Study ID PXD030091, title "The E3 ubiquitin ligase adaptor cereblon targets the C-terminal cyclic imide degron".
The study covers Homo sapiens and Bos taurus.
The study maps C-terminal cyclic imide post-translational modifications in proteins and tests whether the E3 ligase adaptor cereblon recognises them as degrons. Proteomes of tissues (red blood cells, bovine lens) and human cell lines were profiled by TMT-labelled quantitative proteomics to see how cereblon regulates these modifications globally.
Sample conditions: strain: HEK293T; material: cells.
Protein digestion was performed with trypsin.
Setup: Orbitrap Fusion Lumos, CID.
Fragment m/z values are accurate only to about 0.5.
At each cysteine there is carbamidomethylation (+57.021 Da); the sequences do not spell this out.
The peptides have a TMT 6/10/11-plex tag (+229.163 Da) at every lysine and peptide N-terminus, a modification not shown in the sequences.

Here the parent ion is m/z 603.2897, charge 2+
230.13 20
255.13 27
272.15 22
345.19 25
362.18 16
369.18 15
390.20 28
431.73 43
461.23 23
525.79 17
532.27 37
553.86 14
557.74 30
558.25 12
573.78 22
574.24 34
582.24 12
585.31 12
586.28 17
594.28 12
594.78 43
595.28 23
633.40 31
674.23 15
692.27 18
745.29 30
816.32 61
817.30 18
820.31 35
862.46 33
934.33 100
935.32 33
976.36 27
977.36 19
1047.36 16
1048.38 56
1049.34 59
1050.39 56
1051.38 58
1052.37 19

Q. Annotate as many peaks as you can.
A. 272.15 y2 +PR, 674.23 y5 +CQN, 745.29 y6 +A, 816.32 y7 +A, 390.20 b1 +C, 461.23 b2 +A, 532.27 b3 +A, 692.27 b4 +C, 820.31 b5 +Q, 934.33 b6 +N, 255.13 y2-NH3, 369.18 y3-NH3, 362.18 a1, 594.28 precursor-H2O++, 817.30 y7 iso1, 935.32 b6 iso1

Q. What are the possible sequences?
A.
#1 CAACQNPR - secure, 99%

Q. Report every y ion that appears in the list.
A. y2, y5, y6 and y7.

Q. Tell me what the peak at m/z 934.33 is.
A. Peak m/z 934.33 -> b6: the first 6 residues (CAACQN), charge 1+.